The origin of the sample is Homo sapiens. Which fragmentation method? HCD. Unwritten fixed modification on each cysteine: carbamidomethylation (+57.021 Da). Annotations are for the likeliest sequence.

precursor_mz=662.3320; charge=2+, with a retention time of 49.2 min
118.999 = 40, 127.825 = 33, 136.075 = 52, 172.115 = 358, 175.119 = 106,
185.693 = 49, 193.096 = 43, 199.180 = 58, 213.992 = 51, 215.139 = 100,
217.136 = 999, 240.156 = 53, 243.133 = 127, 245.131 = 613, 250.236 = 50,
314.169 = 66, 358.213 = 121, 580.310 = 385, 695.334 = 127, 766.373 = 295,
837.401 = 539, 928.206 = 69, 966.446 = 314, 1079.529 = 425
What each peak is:
mz,ion
136.075,imm Y
175.119,y1
215.139,int LE-CO
217.136,a2
243.133,int LE
245.131,b2
314.169,int LEA
358.213,b3
580.310,y4
695.334,y5
766.373,y6
837.401,y7
966.446,y8
1079.529,y9
Peptide: MLLEAADYLER (0.99)
Modified residues: none
Monoisotopic mass: 1322.6540 Da
Source protein: Max dimerization protein 1 (MXD1, Q05195)
Location: 11-21
Order taken from the database: M1-L2, Y8-E10